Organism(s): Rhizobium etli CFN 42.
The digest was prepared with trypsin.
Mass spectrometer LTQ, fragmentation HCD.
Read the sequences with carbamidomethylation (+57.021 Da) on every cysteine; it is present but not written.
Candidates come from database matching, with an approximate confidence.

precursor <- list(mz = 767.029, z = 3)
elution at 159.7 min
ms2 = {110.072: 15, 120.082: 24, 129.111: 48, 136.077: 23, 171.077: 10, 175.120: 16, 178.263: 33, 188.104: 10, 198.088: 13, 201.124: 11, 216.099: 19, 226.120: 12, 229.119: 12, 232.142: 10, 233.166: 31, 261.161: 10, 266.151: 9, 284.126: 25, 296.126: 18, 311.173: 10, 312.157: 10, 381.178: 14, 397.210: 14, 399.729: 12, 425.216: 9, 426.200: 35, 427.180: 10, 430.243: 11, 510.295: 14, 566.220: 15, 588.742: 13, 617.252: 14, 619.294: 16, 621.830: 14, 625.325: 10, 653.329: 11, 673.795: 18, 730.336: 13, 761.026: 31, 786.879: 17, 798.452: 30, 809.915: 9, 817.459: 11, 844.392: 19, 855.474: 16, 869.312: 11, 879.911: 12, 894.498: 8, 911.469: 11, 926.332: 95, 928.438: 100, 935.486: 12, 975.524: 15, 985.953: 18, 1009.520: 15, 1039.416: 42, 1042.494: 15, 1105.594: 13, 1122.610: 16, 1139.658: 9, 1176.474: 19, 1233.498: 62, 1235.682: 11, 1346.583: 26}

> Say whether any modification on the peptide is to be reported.
No.

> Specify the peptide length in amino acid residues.
It has 21 residues.

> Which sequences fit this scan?
QSLDPADLLIGHIGGMDCCAR
Est. probability: 0.99
Alternatives: none in contention

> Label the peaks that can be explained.
* 175.120 = y1
* 566.220 = y4
* 869.312 = y7
* 926.332 = y8
* 1039.416 = y9
* 1176.474 = y10
* 588.742 = y10 2+
* 1233.498 = y11
* 617.252 = y11 2+
* 1346.583 = y12
* 673.795 = y12 2+
* 730.336 = y13 2+
* 786.879 = y14 2+
* 844.392 = y15 2+
* 879.911 = y16 2+
* 928.438 = y17 2+
* 985.953 = y18 2+
* 1042.494 = y19 2+
* 216.099 = b2
* 809.915 = b16 2+
* 198.088 = b2-H2O
* 311.173 = b3-H2O
* 312.157 = b3-NH3
* 426.200 = b4-H2O
* 427.180 = b4-NH3
* 935.486 = b9-H2O
* 1105.594 = b11-H2O
* 621.830 = b12-H2O 2+
* 188.104 = a2
* 761.026 = parent-H2O 3+
* 201.124 = internal SL
* 229.119 = internal LD
* 284.126 = internal DPA
* 397.210 = internal LDPA
* 510.295 = internal PADLL
* 110.072 = immonium H

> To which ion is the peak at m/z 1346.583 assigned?
The peak at m/z 1346.583 comes from y12, that is, the last 12 residues (IGHIGGMDCCAR), charge 1+.